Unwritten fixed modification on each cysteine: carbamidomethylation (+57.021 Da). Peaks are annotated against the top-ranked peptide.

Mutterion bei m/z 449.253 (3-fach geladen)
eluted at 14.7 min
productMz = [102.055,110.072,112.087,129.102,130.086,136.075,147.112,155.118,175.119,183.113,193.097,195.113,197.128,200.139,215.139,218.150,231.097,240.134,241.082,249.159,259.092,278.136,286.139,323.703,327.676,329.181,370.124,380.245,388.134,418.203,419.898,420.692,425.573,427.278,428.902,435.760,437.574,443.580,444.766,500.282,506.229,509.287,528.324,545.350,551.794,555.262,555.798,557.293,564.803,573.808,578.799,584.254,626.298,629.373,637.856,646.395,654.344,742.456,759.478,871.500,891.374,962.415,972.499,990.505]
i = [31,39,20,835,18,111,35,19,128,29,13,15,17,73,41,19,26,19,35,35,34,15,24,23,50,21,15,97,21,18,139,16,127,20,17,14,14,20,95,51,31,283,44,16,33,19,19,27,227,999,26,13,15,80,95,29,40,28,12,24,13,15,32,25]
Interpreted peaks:
175.12  y1+
545.35  y4+
646.40  y5+
323.70  y5++
759.48  y6+
380.25  y6++
444.77  y7++
509.29  y8++
573.81  y9++
637.86  y10++
425.57  y10+++
200.14  b2+
329.18  b3+
427.28  y3-NH3+
528.32  y4-NH3+
629.37  y5-NH3+
742.46  y6-NH3+
871.50  y7-NH3+
435.76  y7-H2O++
500.28  y8-H2O++
564.80  y9-H2O++
183.11  b2-NH3+
443.58  p-NH3+++
197.13  internal LT-H2O
215.14  internal LT
231.10  internal EE-CO
241.08  internal EE-H2O
259.09  internal EE
370.12  internal EEE-H2O
388.13  internal EEE
102.06  immonium E
112.09  immonium R-NH3
Peptide call: AKEEELTTLRR (very strong, 99%)
Theoretical neutral mass: 1344.7361 Da | Backbone bonds with an ion: 8 of 10 | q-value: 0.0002 | Species: Homo sapiens | Neutral mass: 1344.737 Da | Residues whose order the peaks leave open: T8-R10

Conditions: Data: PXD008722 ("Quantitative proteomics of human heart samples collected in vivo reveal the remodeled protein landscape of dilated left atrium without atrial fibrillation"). Sample from Homo sapiens. Recorded for this sample: material: right atrium biopsy; clinical group: mitral valve regurgitation; fraction: 6. Proteins were cut into peptides with trypsin. The measurements used Q Exactive as the mass spectrometer and HCD for fragmentation.